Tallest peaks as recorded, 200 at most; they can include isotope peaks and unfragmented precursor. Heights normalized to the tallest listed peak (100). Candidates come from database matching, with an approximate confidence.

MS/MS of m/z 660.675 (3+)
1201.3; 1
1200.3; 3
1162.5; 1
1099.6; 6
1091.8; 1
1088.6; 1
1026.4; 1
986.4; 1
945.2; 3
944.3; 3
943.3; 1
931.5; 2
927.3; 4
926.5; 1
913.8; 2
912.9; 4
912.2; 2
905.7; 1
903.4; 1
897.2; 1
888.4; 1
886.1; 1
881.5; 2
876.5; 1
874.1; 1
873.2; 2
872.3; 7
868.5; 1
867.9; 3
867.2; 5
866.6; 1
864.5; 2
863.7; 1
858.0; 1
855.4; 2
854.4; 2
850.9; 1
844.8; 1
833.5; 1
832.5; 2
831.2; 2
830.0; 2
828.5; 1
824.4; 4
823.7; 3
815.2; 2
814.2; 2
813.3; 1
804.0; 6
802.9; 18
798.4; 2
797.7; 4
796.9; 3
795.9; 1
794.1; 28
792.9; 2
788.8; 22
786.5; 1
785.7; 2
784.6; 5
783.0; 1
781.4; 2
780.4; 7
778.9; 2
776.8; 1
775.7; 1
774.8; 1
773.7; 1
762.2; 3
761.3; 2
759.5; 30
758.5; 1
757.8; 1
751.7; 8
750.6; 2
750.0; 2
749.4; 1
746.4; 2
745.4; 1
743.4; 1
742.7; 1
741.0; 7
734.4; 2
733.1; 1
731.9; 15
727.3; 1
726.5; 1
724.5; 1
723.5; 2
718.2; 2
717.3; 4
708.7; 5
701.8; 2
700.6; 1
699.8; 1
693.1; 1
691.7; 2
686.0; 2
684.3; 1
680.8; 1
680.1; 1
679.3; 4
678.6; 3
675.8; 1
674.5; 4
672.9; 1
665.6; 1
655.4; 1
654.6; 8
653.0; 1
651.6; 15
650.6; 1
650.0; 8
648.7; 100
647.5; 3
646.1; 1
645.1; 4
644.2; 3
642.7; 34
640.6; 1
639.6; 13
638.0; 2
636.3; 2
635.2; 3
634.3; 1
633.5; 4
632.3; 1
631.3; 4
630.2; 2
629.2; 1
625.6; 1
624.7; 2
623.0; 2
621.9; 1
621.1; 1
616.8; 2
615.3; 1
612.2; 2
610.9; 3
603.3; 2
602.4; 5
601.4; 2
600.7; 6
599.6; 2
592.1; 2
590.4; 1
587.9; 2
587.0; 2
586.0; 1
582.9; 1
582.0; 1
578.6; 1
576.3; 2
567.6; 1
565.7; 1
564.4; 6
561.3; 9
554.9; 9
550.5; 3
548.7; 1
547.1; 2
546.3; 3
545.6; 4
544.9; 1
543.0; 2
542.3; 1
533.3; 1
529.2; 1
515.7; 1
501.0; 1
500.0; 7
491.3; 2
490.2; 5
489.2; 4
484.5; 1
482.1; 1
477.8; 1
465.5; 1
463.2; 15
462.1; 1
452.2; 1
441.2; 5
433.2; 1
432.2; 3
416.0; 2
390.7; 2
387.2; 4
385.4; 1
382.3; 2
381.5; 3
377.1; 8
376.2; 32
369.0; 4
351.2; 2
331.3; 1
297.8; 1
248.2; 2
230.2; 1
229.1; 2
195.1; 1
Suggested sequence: NNSAIDSGINLTTDTSK(tmt)
Certainty: 0.99
Formula: C78[13C]4H139N22[15N]O33
Monoisotopic mass: 1979.0010 Da
Share of listed intensity explained: 39%
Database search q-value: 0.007
Neutral mass: 1979.003 Da
Marked peaks: 376.2 [y1+] | 463.2 [y2+] | 564.4 [y3+] | 679.3 [y4+] | 780.4 [y5+] | 881.5 [y6+] | 554.9 [y8++] | 639.6 [y10++] | 741.0 [y12++] | 229.1 [b2+] | 387.2 [b4+] | 872.3 [b9+] | 1099.6 [b11+] | 651.6 [b13++] | 759.5 [b15++] | 802.9 [b16++] | 731.9 [y12-H2O++] | 642.7 [b13-H2O++] | 794.1 [b16-H2O++] | 788.8 [y13-H2O++ or y13-NH3++] | 377.1 [y1+ iso1] | 680.1 [y4+ iso1] | 781.4 [y5+ iso1] | 873.2 [b9+ iso1]

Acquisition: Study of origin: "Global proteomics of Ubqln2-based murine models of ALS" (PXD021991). The study covers Homo sapiens and Mus musculus. Sample details: material: hippocampus; tmt channels: Ubqln2 knockout and wild type littermates mixed; method: TMT10-plex SPS-MS3, Orbitrap Fusion; fraction: 8. The protein sample was treated with trypsin for digestion. Fragmented by CID. Low-resolution MS/MS; allow 0.5 m/z on fragment masses.